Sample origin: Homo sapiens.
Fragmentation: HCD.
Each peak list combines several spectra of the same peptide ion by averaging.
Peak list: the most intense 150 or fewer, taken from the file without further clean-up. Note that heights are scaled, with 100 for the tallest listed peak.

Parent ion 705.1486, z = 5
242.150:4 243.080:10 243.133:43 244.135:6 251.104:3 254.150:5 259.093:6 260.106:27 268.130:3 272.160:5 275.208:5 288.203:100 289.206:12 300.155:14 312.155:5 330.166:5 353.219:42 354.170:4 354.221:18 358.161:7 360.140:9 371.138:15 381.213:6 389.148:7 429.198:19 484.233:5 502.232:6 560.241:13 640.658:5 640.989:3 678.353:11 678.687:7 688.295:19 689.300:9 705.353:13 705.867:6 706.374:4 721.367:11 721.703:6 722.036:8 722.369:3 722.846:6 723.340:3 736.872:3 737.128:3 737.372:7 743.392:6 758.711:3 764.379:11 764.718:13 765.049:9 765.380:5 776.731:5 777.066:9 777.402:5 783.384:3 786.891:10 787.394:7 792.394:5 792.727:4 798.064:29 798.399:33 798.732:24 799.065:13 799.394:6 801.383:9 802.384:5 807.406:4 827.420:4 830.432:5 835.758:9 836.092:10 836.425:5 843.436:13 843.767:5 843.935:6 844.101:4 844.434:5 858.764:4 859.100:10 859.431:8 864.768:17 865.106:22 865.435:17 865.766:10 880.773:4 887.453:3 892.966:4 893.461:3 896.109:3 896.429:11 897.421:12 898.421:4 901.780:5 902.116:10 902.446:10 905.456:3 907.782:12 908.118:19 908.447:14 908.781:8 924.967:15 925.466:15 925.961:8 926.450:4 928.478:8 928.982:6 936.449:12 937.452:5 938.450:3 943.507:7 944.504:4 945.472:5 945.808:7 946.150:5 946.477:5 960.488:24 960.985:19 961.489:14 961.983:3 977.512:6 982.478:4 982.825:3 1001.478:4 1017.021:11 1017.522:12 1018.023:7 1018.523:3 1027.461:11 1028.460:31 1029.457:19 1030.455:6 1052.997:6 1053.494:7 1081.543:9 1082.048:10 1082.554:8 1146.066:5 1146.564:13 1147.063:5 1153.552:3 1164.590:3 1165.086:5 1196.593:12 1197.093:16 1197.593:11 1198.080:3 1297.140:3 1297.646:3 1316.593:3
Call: ADLEMQIESLTEELAYLKKNHEEEM(ox)KDLR
Probability: 0.99
Formula: C150H245N39O54S2
Calculated mass: 3520.7066 Da
Cleavages seen: 21 of 28
Source protein: Keratin, type I cytoskeletal 10 (KRT10, P13645)
Species: Homo sapiens
Residues whose order the peaks leave open: A1-L3, N20-E22, M25-D27, L28-R29
Annotation:
| m/z | ion |
|---|---|
| 288.203 | y2 |
| 678.353 | y5 |
| 807.406 | y6 |
| 936.449 | y7 |
| 1316.593 | y10 |
| 722.846 | y11 2+ |
| 786.891 | y12 2+ |
| 843.436 | y13 2+ |
| 924.967 | y14 2+ |
| 960.488 | y15 2+ |
| 640.658 | y15 3+ |
| 1017.021 | y16 2+ |
| 1081.543 | y17 2+ |
| 721.367 | y17 3+ |
| 1146.066 | y18 2+ |
| 764.379 | y18 3+ |
| 1196.593 | y19 2+ |
| 798.064 | y19 3+ |
| 835.758 | y20 3+ |
| 864.768 | y21 3+ |
| 907.782 | y22 3+ |
| 945.472 | y23 3+ |
| 300.155 | b3 |
| 429.198 | b4 |
| 560.241 | b5 |
| 688.295 | b6 |
| 801.383 | b7 |
| 1001.478 | y8-CH4SO |
| 892.966 | y14-CH4SO 2+ |
| 928.478 | y15-CH4SO 2+ |
| 1164.590 | y19-CH4SO 2+ |
| 272.160 | a3 |
| 242.150 | int. QI |
| 243.133 | int. LE |
| 259.093 | int. EE |
| 260.106 | int. MQ |
| 312.155 | int. IES-H2O |
| 330.166 | int. IES |
| 358.161 | int. DLE |
| 360.140 | int. TEE |
| 371.138 | int. EMQ-H2O |
| 389.148 | int. EMQ |
| 502.232 | int. LEMQ |
| 244.135 | int. LE 13C |
| 289.206 | y2 13C |
| 640.989 | y15 3+ 13C |
| 689.300 | b6 13C |
| 721.703 | y17 3+ 13C |
| 722.036 | y17 3+ 13C2 |
| 722.369 | y17 3+ 13C3 |
| 723.340 | y11 2+ 13C |
| 764.718 | y18 3+ 13C |
| 765.049 | y18 3+ 13C2 |
| 765.380 | y18 3+ 13C3 |
| 787.394 | y12 2+ 13C |
| 798.399 | y19 3+ 13C |
| 798.732 | y19 3+ 13C2 |
| 799.065 | y19 3+ 13C3 |
| 802.384 | b7 13C |
| 836.092 | y20 3+ 13C |
| 836.425 | y20 3+ 13C2 |
| 843.935 | y13 2+ 13C |
| 844.434 | y13 2+ 13C2 |
| 865.106 | y21 3+ 13C |
| 865.435 | y21 3+ 13C2 |
| 865.766 | y21 3+ 13C3 |
| 893.461 | y14-CH4SO 2+ 13C |
| 908.118 | y22 3+ 13C |
| 908.447 | y22 3+ 13C2 |
| 908.781 | y22 3+ 13C3 |
| 925.466 | y14 2+ 13C |
| 925.961 | y14 2+ 13C2 |
| 926.450 | y14 2+ 13C3 |
| 928.982 | y15-CH4SO 2+ 13C |
| 937.452 | y7 13C |
| 938.450 | y7 13C2 |
| 945.808 | y23 3+ 13C |
| 946.150 | y23 3+ 13C2 |
| 946.477 | y23 3+ 13C3 |
| 960.985 | y15 2+ 13C |
| 961.489 | y15 2+ 13C2 |
| 961.983 | y15 2+ 13C3 |
| 1017.522 | y16 2+ 13C |
| 1018.023 | y16 2+ 13C2 |
| 1018.523 | y16 2+ 13C3 |
| 1082.048 | y17 2+ 13C |
| 1082.554 | y17 2+ 13C2 |
| 1146.564 | y18 2+ 13C |
| 1147.063 | y18 2+ 13C2 |
| 1165.086 | y19-CH4SO 2+ 13C |
| 1197.093 | y19 2+ 13C |
| 1197.593 | y19 2+ 13C2 |
| 1198.080 | y19 2+ 13C3 |